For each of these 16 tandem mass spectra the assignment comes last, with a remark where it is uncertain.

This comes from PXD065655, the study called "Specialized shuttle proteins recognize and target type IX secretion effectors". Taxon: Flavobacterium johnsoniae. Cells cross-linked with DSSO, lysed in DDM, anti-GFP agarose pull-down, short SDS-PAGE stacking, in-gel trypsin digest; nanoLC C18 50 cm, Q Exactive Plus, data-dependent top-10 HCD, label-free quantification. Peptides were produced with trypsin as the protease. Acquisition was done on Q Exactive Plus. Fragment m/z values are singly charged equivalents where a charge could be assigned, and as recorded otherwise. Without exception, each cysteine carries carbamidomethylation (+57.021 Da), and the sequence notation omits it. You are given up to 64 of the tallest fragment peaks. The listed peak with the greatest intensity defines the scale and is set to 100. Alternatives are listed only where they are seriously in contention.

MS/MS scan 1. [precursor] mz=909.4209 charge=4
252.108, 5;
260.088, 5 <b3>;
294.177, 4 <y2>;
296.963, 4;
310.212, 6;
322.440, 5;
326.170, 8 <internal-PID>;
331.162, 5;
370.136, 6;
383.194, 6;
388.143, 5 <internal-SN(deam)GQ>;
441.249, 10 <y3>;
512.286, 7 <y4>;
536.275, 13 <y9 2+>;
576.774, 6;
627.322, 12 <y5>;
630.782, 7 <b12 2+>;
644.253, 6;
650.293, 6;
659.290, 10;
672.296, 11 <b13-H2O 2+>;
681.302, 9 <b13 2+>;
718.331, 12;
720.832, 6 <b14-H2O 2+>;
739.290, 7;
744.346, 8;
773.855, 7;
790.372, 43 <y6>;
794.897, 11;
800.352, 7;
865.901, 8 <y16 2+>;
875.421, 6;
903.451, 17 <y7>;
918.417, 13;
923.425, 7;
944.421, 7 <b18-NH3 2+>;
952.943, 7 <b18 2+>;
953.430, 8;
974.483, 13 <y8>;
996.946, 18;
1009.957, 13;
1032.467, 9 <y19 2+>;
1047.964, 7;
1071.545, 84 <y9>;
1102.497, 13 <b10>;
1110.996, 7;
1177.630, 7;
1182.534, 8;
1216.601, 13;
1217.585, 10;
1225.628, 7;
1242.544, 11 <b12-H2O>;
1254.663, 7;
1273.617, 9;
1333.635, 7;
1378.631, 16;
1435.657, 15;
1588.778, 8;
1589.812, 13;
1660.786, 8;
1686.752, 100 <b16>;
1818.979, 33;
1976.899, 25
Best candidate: GSDVKFEDSHGTTPIDFAASN(deam)GQSNPALYDAFFK 45%; or GSDVKFEDSHGTTPIDFAASNGQSN(deam)PALYDAFFK 40%

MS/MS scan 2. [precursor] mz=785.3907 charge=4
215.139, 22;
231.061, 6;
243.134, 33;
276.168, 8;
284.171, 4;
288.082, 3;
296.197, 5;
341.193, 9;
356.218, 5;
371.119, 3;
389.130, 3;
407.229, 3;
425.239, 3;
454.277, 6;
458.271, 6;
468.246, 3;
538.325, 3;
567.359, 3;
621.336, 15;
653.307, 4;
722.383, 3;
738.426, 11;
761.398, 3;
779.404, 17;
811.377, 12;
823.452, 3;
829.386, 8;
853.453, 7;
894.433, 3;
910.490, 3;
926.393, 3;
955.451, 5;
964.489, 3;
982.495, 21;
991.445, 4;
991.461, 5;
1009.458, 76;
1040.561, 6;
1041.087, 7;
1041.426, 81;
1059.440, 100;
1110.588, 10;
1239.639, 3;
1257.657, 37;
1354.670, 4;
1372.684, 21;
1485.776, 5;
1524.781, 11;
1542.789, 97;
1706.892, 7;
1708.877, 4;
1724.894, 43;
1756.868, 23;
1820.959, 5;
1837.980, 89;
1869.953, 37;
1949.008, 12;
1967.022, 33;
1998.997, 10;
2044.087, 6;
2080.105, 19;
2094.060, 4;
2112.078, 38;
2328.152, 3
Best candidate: no confident match

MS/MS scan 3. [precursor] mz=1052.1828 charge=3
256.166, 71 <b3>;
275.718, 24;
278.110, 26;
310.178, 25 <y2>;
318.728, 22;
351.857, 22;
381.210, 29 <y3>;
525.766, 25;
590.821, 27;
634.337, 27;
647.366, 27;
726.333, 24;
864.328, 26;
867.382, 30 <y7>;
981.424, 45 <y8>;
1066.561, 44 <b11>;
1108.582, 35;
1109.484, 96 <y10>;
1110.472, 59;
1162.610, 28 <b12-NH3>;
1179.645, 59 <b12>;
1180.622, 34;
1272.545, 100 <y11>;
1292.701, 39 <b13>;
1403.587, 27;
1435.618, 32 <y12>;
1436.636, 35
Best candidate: ALAIDPQNATALLAIGDAYYGANNQN(deam)EAYK 40%; or ALAIDPQNATALLAIGDAYYGANN(deam)QNEAYK 35%; or ALAIDPQNATALLAIGDAYYGANNQ(deam)NEAYK 10%

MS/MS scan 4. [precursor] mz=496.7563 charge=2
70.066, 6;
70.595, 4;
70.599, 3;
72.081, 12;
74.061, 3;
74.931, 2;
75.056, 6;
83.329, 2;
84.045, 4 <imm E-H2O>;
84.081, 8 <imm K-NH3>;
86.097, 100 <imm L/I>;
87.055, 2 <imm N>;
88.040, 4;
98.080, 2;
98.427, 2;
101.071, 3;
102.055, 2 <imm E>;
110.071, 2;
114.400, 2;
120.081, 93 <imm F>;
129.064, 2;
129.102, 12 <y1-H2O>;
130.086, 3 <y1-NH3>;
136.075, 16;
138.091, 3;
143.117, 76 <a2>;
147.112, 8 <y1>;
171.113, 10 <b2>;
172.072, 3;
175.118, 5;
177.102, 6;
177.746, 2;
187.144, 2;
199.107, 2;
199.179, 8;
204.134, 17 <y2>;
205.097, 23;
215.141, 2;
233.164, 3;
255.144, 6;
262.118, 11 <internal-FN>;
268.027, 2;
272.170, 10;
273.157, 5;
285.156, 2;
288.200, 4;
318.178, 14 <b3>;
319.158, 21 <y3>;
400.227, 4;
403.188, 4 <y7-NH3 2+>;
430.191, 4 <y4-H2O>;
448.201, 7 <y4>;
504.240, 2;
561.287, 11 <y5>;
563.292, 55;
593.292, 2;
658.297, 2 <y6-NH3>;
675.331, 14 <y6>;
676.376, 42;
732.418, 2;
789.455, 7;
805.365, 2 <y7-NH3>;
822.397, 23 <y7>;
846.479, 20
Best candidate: GIFNLEN(deam)GK 99%

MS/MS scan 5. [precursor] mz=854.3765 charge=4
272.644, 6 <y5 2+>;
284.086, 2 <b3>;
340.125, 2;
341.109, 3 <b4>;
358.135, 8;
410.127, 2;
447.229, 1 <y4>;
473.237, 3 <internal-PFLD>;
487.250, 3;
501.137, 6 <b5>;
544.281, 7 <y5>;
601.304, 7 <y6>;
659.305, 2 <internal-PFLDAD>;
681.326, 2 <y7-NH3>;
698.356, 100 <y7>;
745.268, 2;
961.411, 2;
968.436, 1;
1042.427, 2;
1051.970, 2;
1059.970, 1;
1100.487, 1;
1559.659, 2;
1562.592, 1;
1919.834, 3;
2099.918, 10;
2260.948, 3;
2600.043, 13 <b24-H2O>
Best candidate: EN(-nh3)GGCPFLDADKDGVLDKDDDCPTVPGPASNR 30%

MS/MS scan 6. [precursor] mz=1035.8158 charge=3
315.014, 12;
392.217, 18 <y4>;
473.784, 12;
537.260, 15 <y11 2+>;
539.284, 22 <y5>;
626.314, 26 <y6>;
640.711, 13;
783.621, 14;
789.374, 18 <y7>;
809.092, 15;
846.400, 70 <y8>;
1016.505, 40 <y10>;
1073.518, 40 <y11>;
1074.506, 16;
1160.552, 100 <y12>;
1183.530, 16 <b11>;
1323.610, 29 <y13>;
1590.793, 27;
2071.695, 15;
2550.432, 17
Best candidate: FEGSPYKN(deam)GTTIGDLNSYSGGLGYSFGSTK 85%

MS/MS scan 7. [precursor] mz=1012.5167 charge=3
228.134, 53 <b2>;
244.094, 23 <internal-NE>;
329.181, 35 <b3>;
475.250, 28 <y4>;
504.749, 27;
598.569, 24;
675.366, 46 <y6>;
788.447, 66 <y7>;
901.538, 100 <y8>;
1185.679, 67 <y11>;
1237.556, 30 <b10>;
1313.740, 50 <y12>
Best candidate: NITNENLM(ox)QYQNELQGNIILSIDNVK with an M+1 precursor 85%

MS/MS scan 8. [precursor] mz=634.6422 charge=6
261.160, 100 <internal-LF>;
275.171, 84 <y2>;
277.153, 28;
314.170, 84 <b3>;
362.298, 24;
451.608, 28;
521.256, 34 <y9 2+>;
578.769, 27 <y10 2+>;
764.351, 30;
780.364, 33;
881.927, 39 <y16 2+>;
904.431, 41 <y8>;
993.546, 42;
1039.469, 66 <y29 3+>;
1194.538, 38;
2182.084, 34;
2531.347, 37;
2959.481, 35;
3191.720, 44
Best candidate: AEILFLAADLGHYVGDAHM(ox)PLHTSAN(deam)HDGQLTDQK 50%

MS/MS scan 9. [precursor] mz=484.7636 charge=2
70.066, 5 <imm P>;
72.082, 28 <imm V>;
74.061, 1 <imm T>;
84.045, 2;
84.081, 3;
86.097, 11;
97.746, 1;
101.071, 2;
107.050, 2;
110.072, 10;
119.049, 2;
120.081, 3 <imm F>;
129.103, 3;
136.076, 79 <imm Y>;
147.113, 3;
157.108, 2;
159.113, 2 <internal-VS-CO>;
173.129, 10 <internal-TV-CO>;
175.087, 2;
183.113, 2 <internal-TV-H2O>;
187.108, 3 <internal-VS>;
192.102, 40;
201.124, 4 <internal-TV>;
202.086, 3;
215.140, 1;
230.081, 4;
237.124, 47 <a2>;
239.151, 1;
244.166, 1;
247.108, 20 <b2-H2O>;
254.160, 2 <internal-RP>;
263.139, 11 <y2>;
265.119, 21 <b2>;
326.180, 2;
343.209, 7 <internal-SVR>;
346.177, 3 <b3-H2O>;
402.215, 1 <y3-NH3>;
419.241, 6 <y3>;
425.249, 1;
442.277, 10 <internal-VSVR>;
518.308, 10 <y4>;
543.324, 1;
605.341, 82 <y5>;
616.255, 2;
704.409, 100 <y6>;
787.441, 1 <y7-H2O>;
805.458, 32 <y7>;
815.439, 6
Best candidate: YTVSVRPF 99%

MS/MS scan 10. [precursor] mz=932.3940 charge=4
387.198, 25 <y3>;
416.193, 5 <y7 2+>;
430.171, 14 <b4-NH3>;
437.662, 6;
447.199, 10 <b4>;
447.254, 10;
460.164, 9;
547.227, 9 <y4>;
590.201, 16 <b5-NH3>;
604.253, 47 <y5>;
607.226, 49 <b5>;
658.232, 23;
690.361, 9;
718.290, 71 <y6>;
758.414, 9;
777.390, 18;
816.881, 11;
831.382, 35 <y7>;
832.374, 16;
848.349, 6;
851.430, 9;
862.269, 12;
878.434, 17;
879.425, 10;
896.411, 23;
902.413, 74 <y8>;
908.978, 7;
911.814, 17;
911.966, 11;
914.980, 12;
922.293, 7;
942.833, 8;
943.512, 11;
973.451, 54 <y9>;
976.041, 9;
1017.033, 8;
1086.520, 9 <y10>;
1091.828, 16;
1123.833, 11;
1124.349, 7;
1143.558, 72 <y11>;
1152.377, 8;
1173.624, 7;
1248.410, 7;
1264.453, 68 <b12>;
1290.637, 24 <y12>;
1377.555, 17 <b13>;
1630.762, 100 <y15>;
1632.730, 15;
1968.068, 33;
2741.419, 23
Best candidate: QFNGCPDTDGDGIVDASDACPNEFGLAALNGCPDR with an M+1 precursor 90%

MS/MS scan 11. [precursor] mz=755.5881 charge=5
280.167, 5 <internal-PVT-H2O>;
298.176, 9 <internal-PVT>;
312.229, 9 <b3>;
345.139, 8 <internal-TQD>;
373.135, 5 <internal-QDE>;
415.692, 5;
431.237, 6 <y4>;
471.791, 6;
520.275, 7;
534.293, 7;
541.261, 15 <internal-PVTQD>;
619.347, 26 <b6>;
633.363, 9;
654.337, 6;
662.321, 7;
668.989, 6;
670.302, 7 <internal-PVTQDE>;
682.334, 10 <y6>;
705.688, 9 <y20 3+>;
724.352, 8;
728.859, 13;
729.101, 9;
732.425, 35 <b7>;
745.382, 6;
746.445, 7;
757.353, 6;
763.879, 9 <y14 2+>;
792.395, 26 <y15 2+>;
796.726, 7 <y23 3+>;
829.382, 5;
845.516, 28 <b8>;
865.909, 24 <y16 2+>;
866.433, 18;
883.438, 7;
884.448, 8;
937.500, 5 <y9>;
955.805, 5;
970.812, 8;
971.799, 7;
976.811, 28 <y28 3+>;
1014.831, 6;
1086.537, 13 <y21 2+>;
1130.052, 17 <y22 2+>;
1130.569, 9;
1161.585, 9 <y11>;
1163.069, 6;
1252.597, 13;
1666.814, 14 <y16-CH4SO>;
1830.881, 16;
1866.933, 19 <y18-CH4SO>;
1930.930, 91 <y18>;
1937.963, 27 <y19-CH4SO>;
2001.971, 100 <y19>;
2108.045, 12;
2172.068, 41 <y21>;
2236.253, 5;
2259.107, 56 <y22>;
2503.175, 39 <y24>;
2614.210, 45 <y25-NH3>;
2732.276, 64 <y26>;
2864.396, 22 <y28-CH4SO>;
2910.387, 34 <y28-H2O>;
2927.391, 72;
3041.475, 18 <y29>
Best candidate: IVVYSGILPVTQDESGLATVM(ox)GHEVSHALANHGAQR with an M+1 precursor 99%

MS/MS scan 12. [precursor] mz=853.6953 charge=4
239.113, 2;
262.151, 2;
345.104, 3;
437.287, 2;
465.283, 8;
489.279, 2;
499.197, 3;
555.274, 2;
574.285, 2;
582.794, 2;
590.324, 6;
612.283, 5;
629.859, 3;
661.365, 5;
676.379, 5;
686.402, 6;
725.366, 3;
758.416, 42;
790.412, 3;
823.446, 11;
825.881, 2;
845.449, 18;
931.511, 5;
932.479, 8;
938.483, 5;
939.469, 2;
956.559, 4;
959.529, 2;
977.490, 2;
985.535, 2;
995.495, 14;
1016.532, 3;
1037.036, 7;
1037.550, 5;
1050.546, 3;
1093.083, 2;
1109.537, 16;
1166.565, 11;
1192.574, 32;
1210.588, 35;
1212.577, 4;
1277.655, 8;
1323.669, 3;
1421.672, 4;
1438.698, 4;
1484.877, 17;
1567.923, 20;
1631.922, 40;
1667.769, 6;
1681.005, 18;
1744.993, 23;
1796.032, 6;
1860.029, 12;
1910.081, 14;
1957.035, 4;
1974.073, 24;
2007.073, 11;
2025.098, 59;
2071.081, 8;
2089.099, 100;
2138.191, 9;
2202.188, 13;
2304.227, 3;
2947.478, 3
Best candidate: unassigned

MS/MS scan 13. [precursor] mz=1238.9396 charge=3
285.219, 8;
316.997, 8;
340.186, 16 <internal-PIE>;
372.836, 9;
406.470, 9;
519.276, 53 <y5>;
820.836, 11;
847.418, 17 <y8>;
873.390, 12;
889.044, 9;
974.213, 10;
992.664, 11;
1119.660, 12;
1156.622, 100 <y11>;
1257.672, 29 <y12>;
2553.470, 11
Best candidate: IEVSDYFGNQNSITVPIEYDTATPLVQAEPSTSK with an M+1 precursor 55%

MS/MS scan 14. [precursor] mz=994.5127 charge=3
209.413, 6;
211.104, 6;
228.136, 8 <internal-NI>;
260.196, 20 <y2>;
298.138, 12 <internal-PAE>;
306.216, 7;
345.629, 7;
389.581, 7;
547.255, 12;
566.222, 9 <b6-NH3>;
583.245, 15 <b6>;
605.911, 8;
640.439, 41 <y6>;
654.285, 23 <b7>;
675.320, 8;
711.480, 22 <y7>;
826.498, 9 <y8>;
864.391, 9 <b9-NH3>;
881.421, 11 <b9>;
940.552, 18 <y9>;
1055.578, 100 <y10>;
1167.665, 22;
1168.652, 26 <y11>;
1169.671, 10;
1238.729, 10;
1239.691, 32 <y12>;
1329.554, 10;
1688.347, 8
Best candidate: GNNPAEANINAFDVTTLAIN(deam)NDAPIAVIK 85%; or GNNPAEANINAFDVTTLAINN(deam)DAPIAVIK 5%

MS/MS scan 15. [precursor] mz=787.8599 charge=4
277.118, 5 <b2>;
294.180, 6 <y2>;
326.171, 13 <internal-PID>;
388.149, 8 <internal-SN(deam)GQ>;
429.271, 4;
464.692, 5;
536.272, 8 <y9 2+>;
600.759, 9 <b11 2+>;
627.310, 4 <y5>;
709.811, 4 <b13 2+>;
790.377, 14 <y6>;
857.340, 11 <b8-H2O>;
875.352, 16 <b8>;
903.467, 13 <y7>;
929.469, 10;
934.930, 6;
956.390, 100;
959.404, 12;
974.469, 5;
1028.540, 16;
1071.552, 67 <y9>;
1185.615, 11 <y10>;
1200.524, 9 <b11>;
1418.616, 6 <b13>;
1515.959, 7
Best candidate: FEDSHGTTPIDFAASN(deam)GQSNPALYDAFFK 45%; or FEDSHGTTPIDFAASNGQSNPALYDAFFK with an M+1 precursor 35%; or FEDSHGTTPIDFAASNGQSN(deam)PALYDAFFK 10%

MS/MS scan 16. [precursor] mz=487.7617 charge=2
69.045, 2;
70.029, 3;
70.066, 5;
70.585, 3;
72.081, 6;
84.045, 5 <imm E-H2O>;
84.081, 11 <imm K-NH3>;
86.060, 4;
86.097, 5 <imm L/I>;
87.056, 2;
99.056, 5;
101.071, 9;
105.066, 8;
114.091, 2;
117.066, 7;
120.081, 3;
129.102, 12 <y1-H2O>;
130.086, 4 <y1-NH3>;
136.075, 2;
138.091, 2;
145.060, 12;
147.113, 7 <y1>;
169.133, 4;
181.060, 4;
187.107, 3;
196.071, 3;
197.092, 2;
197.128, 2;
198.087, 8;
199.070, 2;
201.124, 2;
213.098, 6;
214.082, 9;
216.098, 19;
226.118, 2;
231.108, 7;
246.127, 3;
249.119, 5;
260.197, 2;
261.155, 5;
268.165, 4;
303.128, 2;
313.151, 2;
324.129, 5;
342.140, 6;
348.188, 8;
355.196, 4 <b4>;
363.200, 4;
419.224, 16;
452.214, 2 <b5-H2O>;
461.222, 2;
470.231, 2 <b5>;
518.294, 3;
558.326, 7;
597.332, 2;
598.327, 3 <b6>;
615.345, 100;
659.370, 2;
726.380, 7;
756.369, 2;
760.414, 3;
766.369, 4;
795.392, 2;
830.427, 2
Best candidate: T(-h2o)TGIDKTEK 15%; or T(-h2o)TGLDKTEK 15%; or TT(-h2o)GIDKTEK 5%